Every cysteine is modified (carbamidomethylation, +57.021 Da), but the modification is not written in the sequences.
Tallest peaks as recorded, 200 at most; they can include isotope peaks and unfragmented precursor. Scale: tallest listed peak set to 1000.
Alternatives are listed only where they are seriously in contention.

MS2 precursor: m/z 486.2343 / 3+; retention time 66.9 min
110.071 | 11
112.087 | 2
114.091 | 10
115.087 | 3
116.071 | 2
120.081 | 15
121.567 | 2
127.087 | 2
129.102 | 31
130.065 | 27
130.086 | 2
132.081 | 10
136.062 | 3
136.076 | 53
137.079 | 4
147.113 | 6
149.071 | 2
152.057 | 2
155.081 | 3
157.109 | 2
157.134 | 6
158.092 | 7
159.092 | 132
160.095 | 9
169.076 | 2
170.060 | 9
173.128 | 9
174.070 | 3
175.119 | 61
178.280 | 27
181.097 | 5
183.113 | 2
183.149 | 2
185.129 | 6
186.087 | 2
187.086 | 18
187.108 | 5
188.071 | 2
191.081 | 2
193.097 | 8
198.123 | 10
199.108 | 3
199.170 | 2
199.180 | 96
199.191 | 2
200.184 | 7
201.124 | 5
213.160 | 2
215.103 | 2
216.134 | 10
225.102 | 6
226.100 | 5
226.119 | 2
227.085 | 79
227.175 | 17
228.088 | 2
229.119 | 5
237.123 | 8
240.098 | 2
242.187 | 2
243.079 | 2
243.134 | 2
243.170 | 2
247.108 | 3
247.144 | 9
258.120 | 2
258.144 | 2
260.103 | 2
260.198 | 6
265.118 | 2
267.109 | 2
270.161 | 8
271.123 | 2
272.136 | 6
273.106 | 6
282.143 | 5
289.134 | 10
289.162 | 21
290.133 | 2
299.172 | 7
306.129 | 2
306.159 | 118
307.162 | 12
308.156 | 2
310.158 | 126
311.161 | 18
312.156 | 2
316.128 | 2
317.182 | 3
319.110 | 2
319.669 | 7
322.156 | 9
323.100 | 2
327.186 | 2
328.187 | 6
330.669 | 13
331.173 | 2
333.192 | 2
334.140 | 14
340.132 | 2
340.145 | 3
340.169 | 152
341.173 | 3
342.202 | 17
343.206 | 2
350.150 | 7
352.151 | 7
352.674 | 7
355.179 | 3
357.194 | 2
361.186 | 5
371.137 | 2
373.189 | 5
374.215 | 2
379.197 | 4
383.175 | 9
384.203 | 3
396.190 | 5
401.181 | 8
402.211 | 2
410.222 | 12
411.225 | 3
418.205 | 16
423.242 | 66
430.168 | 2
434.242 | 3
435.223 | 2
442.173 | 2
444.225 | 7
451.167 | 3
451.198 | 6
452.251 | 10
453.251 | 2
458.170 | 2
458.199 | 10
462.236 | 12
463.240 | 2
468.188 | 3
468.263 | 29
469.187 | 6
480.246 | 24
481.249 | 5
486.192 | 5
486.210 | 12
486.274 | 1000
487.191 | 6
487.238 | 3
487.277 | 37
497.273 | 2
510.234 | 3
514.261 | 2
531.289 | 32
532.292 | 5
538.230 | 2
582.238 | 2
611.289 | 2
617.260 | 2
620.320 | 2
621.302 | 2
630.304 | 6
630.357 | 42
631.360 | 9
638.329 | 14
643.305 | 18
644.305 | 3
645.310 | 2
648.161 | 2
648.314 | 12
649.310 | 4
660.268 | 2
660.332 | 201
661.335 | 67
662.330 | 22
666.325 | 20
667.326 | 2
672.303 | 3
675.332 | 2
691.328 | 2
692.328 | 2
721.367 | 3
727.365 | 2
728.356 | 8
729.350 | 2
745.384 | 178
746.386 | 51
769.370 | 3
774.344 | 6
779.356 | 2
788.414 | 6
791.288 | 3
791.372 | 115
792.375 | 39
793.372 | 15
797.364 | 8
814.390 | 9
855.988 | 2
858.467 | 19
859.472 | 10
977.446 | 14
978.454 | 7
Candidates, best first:
1. KSTYWMK(bio)MR 0.90
Modified residues: biotinylation on K7; Calculated monoisotopic mass: 1455.6825 Da; Precursor error: -1.0 ppm; Cleavages seen: 7 of 8; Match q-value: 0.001; Neutral mass: 1455.681 Da; Order not shown by the fragments: K1-S2
Fragment annotation:
112.087: Imm-R-NH3
136.076: Imm-Y
137.079: Imm-Y iso1
157.109: y1-H2O
158.092: y1-NH3
175.119: y1
198.123: b2-H2O
199.108: b2-NH3
216.134: b2
289.134: y2-NH3
299.172: b3-H2O
306.159: y2
307.162: y2 iso1
317.182: b3
322.156: y3-NH3^2
330.669: y3^2
331.173: y3^2 iso1
334.140: int STY-H2O
352.151: int STY
396.190: y4^2
451.198: int TYW
452.251: a4
453.251: a4 iso1
462.236: b4-H2O
463.240: b4-H2O iso1
480.246: b4
481.249: b4 iso1
538.230: int STYW
582.238: int TYWM
617.260: int MK(bio)M
638.329: a5
643.305: y3-NH3
644.305: y3-NH3 iso1
645.310: y3-NH3 iso2
648.314: b5-H2O
660.332: y3
661.335: y3 iso1
666.325: b5
667.326: b5 iso1
672.303: int WMK(bio)
769.370: a6
774.344: y4-NH3
779.356: b6-H2O
791.372: y4
792.375: y4 iso1
793.372: y4 iso2
797.364: b6
977.446: y5
978.454: y5 iso1

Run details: The specimen is from Mus musculus. Proximity labelling (BioID with BioSITe peptide enrichment) in mouse fibroblasts maps proteins at the nuclear lamina and lamin-associated domains (LADs). Cells expressing BirA-m6A-tracer with DD-Dam-LMNB1 were grown with or without shield-1 ligand, and compared with LAP2β-BioID and BirA-m6A-tracer-only controls. Proteolysis was carried out with trypsin. Peptides were fragmented with HCD and the spectra were recorded on LTQ Orbitrap.